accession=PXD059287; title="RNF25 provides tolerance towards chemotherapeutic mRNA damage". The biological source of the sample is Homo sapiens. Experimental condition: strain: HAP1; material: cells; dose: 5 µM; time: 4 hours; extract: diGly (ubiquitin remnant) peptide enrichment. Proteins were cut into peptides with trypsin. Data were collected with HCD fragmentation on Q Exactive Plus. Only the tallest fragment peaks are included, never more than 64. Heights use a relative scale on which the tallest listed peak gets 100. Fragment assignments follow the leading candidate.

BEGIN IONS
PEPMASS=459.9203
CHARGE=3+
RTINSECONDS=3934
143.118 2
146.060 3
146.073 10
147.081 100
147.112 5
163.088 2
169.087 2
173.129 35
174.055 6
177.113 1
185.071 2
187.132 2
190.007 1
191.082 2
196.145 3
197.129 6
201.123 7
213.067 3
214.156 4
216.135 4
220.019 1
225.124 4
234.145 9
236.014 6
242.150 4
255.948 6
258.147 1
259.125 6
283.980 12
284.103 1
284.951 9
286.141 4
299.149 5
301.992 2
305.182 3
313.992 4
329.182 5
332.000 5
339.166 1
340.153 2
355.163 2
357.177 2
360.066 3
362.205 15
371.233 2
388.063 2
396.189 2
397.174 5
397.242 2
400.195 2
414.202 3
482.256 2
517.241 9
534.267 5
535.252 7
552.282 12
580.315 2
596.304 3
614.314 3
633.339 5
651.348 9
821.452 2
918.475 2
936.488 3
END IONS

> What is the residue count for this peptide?
A total of 13 residues.

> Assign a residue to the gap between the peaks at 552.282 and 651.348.
The residue mass of valine (V) is 99.068, which matches the gap of 99.066.

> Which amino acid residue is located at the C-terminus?
Lysine [K].

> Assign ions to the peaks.
ion	m/z
y1 +K	147.112
y2 +S	234.145
y3 +A	305.182
y4 +G	362.205
y5 +W[Trp->Kynurenin]	552.282
y6 +V	651.348
y8 +GL	821.452
y9 +D	936.488
b2 +SI	201.123
b3 +Q	329.182
b6 +LDG	614.314
y2-H2O	216.135
y5-H2O	534.267
y5-NH3	535.252
y6-H2O	633.339
y9-H2O	918.475
y11-H2O 2+	580.315
b6-H2O	596.304
a2	173.129
int. LDG	286.141
int. QLD	357.177
int. QLDG	414.202

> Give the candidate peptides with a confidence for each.
SIQLDGLVW[Trp->Kynurenin]GASK
Confidence in the match: 90%
Next best: none

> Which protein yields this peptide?
Elongation factor 1-delta (EEF1D, P29692), residues 220 to 232.